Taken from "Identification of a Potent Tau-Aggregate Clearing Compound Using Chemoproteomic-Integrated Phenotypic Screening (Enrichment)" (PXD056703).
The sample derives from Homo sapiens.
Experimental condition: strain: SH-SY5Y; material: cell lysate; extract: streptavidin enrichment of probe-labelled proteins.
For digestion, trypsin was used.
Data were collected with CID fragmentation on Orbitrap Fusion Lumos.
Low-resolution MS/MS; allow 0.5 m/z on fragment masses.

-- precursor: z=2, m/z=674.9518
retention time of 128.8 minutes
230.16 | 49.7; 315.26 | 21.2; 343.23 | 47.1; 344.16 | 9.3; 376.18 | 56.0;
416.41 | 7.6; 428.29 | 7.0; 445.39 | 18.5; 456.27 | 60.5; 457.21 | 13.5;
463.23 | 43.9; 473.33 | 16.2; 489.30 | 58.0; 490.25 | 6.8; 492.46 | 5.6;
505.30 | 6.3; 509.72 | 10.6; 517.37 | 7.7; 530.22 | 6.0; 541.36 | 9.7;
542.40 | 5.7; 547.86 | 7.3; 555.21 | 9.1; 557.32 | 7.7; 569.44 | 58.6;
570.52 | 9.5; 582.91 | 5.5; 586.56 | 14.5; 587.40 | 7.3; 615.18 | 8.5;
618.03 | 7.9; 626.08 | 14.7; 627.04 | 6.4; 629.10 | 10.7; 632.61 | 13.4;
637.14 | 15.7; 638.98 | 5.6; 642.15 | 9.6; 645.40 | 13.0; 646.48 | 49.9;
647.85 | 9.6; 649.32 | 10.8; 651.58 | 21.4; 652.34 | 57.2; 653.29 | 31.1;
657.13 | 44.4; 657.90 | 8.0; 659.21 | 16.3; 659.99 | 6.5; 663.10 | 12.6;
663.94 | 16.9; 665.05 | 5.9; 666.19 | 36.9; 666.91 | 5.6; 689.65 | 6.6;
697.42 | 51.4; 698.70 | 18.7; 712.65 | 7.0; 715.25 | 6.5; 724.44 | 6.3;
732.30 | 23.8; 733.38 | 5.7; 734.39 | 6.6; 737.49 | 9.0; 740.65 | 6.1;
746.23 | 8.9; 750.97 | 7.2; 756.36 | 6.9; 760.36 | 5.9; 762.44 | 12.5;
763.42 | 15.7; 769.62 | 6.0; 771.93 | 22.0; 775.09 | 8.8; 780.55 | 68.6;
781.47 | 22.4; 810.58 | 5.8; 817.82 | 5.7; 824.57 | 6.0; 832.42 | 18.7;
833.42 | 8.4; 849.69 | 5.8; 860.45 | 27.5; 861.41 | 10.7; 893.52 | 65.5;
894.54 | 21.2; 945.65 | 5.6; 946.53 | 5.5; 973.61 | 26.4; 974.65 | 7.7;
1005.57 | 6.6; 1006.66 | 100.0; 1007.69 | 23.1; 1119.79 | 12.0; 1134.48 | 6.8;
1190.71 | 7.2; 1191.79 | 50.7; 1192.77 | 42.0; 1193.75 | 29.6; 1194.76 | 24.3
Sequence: (tmt)-ILLQYLK(tmt) (fairly confident)
Formula: C60[13C]8H115N11[15N]2O14
Backbone bonds with an ion: 6 of 6
Labelled peaks: 1006.66: y6; 780.55: y4; 893.52: y5; 456.27: b2; 569.44: b3; 489.30: y2; 652.34: y3; 376.18: y1; 697.42: b4; 343.23: b1; 666.19: prec-H2O++; 653.29: y3 isotope; 860.45: b5; 973.61: b6; 1007.69: y6 isotope; 781.47: y4 isotope; 894.54: y5 isotope; 315.26: a1; 763.42: y4-NH3; 457.21: b2 isotope; 762.44: y4-H2O; 861.41: b5 isotope; 541.36: a3; 570.52: b3 isotope; 974.65: b6 isotope; 428.29: a2; 490.25: y2 isotope; 945.65: a6